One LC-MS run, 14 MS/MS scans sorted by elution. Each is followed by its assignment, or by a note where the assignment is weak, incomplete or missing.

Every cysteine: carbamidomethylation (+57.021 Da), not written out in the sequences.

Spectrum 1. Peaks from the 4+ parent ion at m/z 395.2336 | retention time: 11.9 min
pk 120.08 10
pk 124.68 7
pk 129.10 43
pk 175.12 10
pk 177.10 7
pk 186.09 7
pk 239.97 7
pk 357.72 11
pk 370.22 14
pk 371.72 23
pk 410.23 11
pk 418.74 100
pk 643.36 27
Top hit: GFRPGKVPTAHVRR (confidence 90%)
Modifications: none
Monoisotopic mass: 1576.9063 Da
From protein: Trigger factor (tig, B8GX17)
Protein positions: 43-56
Fragment annotation: 120.08 -> imm. F | 175.12 -> y1 | 177.10 -> a2 | 370.22 -> y6++ | 371.72 -> b7++ | 410.23 -> y7-NH3++ | 418.74 -> y7++ | 643.36 -> b6

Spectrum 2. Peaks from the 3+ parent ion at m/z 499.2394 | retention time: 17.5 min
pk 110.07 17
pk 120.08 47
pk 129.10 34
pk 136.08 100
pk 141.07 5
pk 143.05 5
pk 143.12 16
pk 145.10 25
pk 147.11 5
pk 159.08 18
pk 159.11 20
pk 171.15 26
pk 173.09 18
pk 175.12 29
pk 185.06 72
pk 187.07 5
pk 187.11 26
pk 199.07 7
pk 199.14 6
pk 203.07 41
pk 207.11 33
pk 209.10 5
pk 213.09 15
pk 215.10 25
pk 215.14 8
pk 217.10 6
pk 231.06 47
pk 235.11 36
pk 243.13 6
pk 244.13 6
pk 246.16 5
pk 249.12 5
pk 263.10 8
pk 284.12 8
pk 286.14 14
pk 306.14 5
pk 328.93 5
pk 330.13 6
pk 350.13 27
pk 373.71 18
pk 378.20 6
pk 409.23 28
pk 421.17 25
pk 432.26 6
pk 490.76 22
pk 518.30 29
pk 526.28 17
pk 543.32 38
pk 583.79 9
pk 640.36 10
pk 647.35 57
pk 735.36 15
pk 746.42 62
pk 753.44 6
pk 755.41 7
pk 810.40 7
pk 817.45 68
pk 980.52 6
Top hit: DDVDAYAVESQKR (confidence 99%)
Modifications: none
Monoisotopic mass: 1494.6951 Da
From protein: 3-ketoacyl-CoA thiolase (CCNA_00075, A0A0H3C565)
Protein positions: 164-176
Fragment annotation: 136.08 -> imm. Y | 159.08 -> internal-DA-CO | 175.12 -> y1 | 187.07 -> internal-DA | 187.11 -> internal-DV-CO | 203.07 -> a2 | 207.11 -> internal-AY-CO | 215.10 -> internal-DV | 231.06 -> b2 | 235.11 -> internal-AY | 306.14 -> internal-AYA | 330.13 -> b3 | 350.13 -> internal-DAY | 373.71 -> y6++ | 409.23 -> y7++ | 421.17 -> internal-DAYA | 490.76 -> y8++ | 518.30 -> y4 | 526.28 -> y9++ | 583.79 -> y10++ | 647.35 -> y5 | 746.42 -> y6 | 817.45 -> y7 | 980.52 -> y8

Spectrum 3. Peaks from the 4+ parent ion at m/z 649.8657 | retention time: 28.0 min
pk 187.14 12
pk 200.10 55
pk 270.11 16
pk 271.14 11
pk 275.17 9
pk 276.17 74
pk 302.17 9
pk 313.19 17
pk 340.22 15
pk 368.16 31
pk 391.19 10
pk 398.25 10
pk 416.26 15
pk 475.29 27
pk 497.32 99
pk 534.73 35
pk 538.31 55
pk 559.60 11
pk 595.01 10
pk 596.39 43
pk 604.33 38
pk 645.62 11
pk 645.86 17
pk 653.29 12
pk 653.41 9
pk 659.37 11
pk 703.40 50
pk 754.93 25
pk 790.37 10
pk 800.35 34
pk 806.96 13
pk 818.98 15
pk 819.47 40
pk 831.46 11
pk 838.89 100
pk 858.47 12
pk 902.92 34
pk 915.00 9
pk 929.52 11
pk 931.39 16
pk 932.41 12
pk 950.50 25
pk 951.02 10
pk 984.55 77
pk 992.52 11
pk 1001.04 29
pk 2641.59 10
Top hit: RLGAVVTATDVRPATKEQVESLGAK (confidence 99%)
Modifications: none
Monoisotopic mass: 2595.4344 Da
From protein: NAD(P) transhydrogenase subunit alpha part 1 (CCNA_03414, A0A0H3CC88)
Protein positions: 191-215
Fragment annotation: 275.17 -> y3 | 340.22 -> b7-H2O++ | 398.25 -> b4 | 475.29 -> y5 | 497.32 -> b5 | 538.31 -> y15+++ | 596.39 -> b6 | 604.33 -> y6 | 645.62 -> precursor-NH3++++ | 645.86 -> precursor-NH3++++ 13C | 703.40 -> y7 | 754.93 -> b15++ | 806.96 -> y15++ | 818.98 -> b16++ | 831.46 -> y8 | 915.00 -> y17++ | 950.50 -> y18++ | 984.55 -> b10 | 992.52 -> y19-NH3++ | 1001.04 -> y19++
Looks chimeric with: TEHMFFDDTR/2 at m/z 649.78, with 276.17 -> y2 | 368.16 -> b3 | 391.19 -> y3 | 653.29 -> y5 | 800.35 -> y6

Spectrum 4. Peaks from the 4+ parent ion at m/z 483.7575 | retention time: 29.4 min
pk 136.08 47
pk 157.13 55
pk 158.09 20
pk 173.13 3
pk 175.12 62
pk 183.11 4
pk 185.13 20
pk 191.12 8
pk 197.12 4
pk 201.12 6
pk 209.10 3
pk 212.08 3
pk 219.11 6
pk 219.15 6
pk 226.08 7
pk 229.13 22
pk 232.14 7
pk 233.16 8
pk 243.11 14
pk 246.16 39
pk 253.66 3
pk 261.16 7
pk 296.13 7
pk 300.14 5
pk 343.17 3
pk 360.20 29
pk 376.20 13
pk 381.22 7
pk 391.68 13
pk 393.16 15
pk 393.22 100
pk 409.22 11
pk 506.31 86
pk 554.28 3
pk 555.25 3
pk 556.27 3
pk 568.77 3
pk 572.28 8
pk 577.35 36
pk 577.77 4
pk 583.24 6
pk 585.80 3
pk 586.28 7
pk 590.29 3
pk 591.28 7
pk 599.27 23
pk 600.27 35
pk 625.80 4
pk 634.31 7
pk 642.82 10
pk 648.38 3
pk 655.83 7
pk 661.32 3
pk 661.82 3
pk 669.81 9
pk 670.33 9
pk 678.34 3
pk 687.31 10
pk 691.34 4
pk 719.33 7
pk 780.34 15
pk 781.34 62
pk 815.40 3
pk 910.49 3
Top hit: LSAHYDKINQNAALFAR (confidence 99%)
Modifications: none
Monoisotopic mass: 1931.0013 Da
From protein: Peptidyl-dipeptidase DCP (CCNA_03816, A0A0H3CG38)
Protein positions: 125-141
Fragment annotation: 136.08 -> imm. Y | 157.13 -> internal-AL-CO | 158.09 -> y1-NH3 | 173.13 -> a2 | 175.12 -> y1 | 183.11 -> b2-H2O | 185.13 -> internal-AL | 191.12 -> internal-FA-CO | 197.12 -> y3++ | 201.12 -> b2 | 209.10 -> internal-AH | 219.11 -> internal-FA | 229.13 -> y2-NH3 | 233.16 -> internal-LF-CO | 243.11 -> internal-NQ | 246.16 -> y2 | 253.66 -> y4++ | 261.16 -> internal-LF | 296.13 -> internal-SAH | 376.20 -> y3-NH3 | 381.22 -> a4 | 393.22 -> y3 | 409.22 -> b4 | 506.31 -> y4 | 554.28 -> b5-H2O | 572.28 -> b5 | 577.35 -> y5 | 585.80 -> b10++ | 634.31 -> b11-NH3++ | 642.82 -> b11++ | 648.38 -> y6 | 678.34 -> b12++ | 687.31 -> b6 | 815.40 -> b7

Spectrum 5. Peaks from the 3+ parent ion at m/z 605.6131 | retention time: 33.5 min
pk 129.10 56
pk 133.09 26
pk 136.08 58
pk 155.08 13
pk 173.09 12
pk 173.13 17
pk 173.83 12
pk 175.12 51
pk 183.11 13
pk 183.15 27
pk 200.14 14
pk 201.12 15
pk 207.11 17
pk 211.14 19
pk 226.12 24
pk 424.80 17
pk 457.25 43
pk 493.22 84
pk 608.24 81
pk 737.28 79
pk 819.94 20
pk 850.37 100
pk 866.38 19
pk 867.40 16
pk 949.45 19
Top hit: ISYATSNEVLEDACSR (confidence 90%)
Modifications: only the fixed ones
Monoisotopic mass: 1813.8152 Da
From protein: Aminotransferase (CCNA_01603, A0A0H3C8I0)
Protein positions: 376-391
Fragment annotation: 136.08 -> imm. Y | 155.08 -> internal-AT-H2O | 173.09 -> internal-AT | 173.13 -> a2 | 175.12 -> y1 | 183.11 -> b2-H2O | 201.12 -> b2 | 493.22 -> y4 | 608.24 -> y5 | 737.28 -> y6 | 850.37 -> y7 | 866.38 -> b8 | 949.45 -> y8

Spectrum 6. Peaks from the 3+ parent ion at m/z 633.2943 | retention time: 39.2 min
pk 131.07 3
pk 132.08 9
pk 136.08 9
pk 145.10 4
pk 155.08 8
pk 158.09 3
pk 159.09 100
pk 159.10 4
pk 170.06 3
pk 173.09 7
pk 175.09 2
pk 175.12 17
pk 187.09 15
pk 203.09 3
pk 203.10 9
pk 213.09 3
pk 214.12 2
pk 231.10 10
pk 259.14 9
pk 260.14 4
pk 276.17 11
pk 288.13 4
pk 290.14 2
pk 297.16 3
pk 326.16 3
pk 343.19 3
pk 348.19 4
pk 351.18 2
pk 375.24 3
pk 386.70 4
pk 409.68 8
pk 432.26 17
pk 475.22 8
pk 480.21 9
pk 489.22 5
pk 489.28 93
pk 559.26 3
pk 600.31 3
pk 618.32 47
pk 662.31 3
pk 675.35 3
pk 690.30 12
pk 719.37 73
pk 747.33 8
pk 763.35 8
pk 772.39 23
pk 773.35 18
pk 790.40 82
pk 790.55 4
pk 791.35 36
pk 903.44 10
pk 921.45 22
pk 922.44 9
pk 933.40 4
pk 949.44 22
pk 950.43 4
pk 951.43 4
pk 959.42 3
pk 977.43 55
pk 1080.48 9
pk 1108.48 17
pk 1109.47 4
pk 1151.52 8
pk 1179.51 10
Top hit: WRESMTWMATEGGVTR (confidence 99%)
Modifications: none
Monoisotopic mass: 1896.8611 Da
From protein: Malonyl CoA-acyl carrier protein transacylase (CCNA_01746, A0A0H3C853)
Protein positions: 260-275
Fragment annotation: 145.10 -> internal-AT-CO | 155.08 -> internal-AT-H2O | 158.09 -> y1-NH3 | 159.09 -> imm. W | 173.09 -> internal-AT | 175.09 -> internal-MA-CO | 175.12 -> y1 | 203.09 -> internal-MA | 203.10 -> internal-TE-CO | 213.09 -> internal-TE-H2O | 214.12 -> internal-GGV | 231.10 -> internal-TE | 259.14 -> y2-NH3 | 260.14 -> internal-TW-CO | 276.17 -> y2 | 288.13 -> internal-TW | 326.16 -> b2-NH3 | 343.19 -> b2 | 351.18 -> y7-H2O++ | 375.24 -> y3 | 386.70 -> y8-H2O++ | 432.26 -> y4 | 480.21 -> b7-H2O++ | 489.22 -> b7++ | 489.28 -> y5 | 559.26 -> b4 | 600.31 -> y6-H2O | 618.32 -> y6 | 662.31 -> a5 | 690.30 -> b5 | 719.37 -> y7 | 763.35 -> a6 | 772.39 -> y8-H2O | 790.40 -> y8 | 791.35 -> b6 | 903.44 -> y9-H2O | 921.45 -> y9 | 949.44 -> precursor++ | 959.42 -> b7-H2O | 977.43 -> b7 | 1151.52 -> a9 | 1179.51 -> b9

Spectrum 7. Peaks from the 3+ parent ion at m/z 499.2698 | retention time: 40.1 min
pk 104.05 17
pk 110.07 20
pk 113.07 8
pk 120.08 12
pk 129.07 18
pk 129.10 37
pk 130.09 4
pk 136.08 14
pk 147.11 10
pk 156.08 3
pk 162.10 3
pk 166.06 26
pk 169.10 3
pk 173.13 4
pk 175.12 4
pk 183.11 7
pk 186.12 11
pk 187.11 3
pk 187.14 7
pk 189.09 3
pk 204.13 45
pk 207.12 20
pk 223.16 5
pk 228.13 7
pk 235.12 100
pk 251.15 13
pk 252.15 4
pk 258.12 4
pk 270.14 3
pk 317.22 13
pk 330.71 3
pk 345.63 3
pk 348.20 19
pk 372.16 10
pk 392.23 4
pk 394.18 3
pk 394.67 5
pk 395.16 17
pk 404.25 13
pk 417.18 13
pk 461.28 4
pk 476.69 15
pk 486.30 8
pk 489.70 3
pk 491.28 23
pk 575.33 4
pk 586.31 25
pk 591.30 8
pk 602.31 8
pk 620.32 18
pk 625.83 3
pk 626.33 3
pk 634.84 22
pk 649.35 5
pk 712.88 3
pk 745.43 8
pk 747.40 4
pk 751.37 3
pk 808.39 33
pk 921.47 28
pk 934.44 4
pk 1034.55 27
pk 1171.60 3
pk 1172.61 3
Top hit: AGVPHLLGMESSLGK (confidence 99%)
Modifications: none
Monoisotopic mass: 1494.7864 Da
From protein: Flagellar L-ring protein (flgH, P22606)
Protein positions: 110-124
Fragment annotation: 104.05 -> imm. M | 110.07 -> imm. H | 129.07 -> b2 | 129.10 -> y1-H2O | 130.09 -> y1-NH3 | 147.11 -> y1 | 186.12 -> y2-H2O | 187.11 -> y2-NH3 | 204.13 -> y2 | 207.12 -> internal-PH-CO | 223.16 -> internal-HL-CO | 228.13 -> b3 | 235.12 -> internal-PH | 251.15 -> internal-HL | 317.22 -> y3 | 348.20 -> internal-PHL | 404.25 -> y4 | 491.28 -> y5 | 575.33 -> b6 | 586.31 -> y11++ | 602.31 -> y6-H2O | 620.32 -> y6 | 625.83 -> y12-H2O++ | 626.33 -> y12-H2O++ 13C | 634.84 -> y12++ | 649.35 -> internal-PHLLGM | 712.88 -> y14++ | 745.43 -> b8 | 751.37 -> y7 | 808.39 -> y8 | 921.47 -> y9 | 1034.55 -> y10

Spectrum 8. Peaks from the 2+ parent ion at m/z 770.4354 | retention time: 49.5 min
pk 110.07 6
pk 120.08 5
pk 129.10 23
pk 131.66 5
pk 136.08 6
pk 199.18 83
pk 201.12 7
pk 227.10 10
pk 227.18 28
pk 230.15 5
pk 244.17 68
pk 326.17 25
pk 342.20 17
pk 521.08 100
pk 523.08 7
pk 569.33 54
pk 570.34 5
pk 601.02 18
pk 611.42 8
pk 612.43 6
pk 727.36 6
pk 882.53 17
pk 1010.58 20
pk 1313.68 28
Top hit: IIDSTGALSLPEVPK (confidence 90%)
Modifications: none
Monoisotopic mass: 1538.8556 Da
From protein: Dihydrolipoyl dehydrogenase (CCNA_00346, A0A0H3C3C8)
Protein positions: 161-175
Fragment annotation: 129.10 -> y1-H2O | 199.18 -> a2 | 201.12 -> internal-LS | 227.10 -> internal-PE | 227.18 -> b2 | 244.17 -> y2 | 326.17 -> internal-PEV | 342.20 -> b3 | 569.33 -> y5 | 882.53 -> y8 | 1010.58 -> y10 | 1313.68 -> y13

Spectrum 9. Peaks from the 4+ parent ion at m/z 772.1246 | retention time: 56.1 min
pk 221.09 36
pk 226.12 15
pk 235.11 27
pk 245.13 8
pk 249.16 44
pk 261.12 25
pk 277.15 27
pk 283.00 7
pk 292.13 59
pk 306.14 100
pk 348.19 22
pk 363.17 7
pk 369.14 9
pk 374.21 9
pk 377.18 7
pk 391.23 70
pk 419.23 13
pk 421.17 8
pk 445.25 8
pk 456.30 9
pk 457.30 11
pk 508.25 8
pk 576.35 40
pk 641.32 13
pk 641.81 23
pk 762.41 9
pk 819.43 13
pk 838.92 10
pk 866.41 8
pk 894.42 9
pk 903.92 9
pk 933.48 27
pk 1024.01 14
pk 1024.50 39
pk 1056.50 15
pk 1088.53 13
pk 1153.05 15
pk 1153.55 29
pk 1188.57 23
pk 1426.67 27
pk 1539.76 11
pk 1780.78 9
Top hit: AAYLAGYAEEGALEHIGFGTMNGADGKPFK (confidence 90%)
Modifications: none
Monoisotopic mass: 3084.4651 Da
From protein: Arginine--tRNA ligase (argS, B8H4W0)
Protein positions: 375-404
Fragment annotation: 221.09 -> internal-GY | 235.11 -> internal-AY | 245.13 -> internal-PF | 277.15 -> y2-NH3 | 292.13 -> internal-AGY | 306.14 -> b3 | 348.19 -> internal-AYL | 363.17 -> internal-AGYA | 374.21 -> y3-NH3 | 391.23 -> y3 | 419.23 -> b4 | 421.17 -> internal-GYAE | 576.35 -> y5 | 762.41 -> y7 | 819.43 -> y8 | 838.92 -> y16++ | 894.42 -> y17-H2O++ | 933.48 -> y9 | 1024.01 -> y20++ | 1088.53 -> y21++ | 1153.05 -> y22++ | 1153.55 -> y22++ 13C | 1188.57 -> y23++ | 1426.67 -> y14 | 1539.76 -> y15

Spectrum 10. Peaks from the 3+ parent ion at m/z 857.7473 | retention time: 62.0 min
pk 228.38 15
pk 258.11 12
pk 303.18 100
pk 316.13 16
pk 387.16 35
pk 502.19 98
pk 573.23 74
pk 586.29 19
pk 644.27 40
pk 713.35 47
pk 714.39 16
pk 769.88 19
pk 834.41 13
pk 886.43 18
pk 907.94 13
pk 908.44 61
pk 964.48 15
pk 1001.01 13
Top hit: [Gln->pyro-Glu]-QGFADAALFEIGPTFHGDKPADQR (confidence 99%)
Modifications: cyclisation to pyroglutamate on the N-terminus
Monoisotopic mass: 2570.2190 Da
From protein: Phenylalanine--tRNA ligase beta subunit (pheT, Q9A9E5)
Protein positions: 565-588
Fragment annotation: 258.11 -> internal-ADA | 303.18 -> y2 | 316.13 -> b3 | 387.16 -> b4 | 502.19 -> b5 | 573.23 -> b6 | 586.29 -> y5 | 644.27 -> b7 | 713.35 -> y13++ | 714.39 -> y6 | 769.88 -> y14++ | 834.41 -> y15++ | 886.43 -> y8 | 907.94 -> y16++ | 964.48 -> y17++

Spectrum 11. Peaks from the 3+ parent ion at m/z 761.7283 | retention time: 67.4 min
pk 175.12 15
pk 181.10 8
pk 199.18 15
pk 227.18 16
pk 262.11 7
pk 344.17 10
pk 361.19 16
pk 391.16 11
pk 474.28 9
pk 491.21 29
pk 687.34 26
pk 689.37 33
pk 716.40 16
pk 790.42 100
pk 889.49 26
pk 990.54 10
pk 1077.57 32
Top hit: ILENFVPTYESTVTSQLWR (confidence 99%)
Modifications: none
Monoisotopic mass: 2282.1583 Da
From protein: Glutamyl-tRNA(Gln) amidotransferase subunit A (gatA, B8GZJ5)
Protein positions: 93-111
Fragment annotation: 175.12 -> y1 | 199.18 -> a2 | 227.18 -> b2 | 361.19 -> y2 | 391.16 -> internal-ENF | 474.28 -> y3 | 491.21 -> internal-PTYE | 689.37 -> y5 | 716.40 -> b6 | 790.42 -> y6 | 889.49 -> y7 | 990.54 -> y8 | 1077.57 -> b9

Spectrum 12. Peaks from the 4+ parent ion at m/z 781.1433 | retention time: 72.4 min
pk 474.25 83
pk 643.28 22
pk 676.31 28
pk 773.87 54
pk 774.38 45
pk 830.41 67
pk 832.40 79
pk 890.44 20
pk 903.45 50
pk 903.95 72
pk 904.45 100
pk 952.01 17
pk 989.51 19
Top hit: DHYNIPLVHVDAGDLFLGELAGVSDPETK (confidence 90%)
Modifications: none
Monoisotopic mass: 3120.5404 Da
From protein: GMP synthase [glutamine-hydrolyzing] (guaA, B8GVI7)
Protein positions: 274-302
Fragment annotation: 474.25 -> y4 | 643.28 -> b5 | 676.31 -> y6 | 773.87 -> b14++ | 830.41 -> b15++ | 832.40 -> y8 | 903.45 -> y9 | 903.95 -> b16++ | 904.45 -> b16++ 13C

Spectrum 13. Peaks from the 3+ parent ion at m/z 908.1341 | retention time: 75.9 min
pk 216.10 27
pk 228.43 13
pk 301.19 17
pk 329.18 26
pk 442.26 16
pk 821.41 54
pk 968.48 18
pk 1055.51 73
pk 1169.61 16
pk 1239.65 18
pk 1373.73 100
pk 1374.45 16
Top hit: KIAQWQLVDSNAEALSFFELDAAR (confidence 60%)
Fragment annotation: 821.41 -> y7 | 968.48 -> y8 | 1055.51 -> y9 | 1169.61 -> b10 | 1239.65 -> y11

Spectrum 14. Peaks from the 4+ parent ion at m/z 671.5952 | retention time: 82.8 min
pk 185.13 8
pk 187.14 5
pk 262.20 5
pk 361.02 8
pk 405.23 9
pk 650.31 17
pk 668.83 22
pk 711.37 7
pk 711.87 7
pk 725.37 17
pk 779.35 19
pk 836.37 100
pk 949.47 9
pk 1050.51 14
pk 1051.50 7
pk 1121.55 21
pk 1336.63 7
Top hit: LAGGETVQDHLTNLIATIGENMMVR (confidence 90%)
Modifications: none
Monoisotopic mass: 2682.3469 Da
From protein: Elongation factor Ts (tsf, B8GWS2)
Protein positions: 119-143
Fragment annotation: 185.13 -> b2 | 405.23 -> y3 | 650.31 -> y5 | 668.83 -> b13++ | 725.37 -> b14++ | 779.35 -> y6 | 836.37 -> y7 | 949.47 -> y8 | 1050.51 -> y9 | 1121.55 -> b11 | 1336.63 -> b13

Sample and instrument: Species of origin: Caulobacter vibrioides. Recorded for this sample: strain: NA1000 derivative; material: cells; extract: anti-FLAG co-immunoprecipitation after formaldehyde crosslinking. Digestion was done with trypsin. Recorded with HCD fragmentation (instrument: Q Exactive Plus).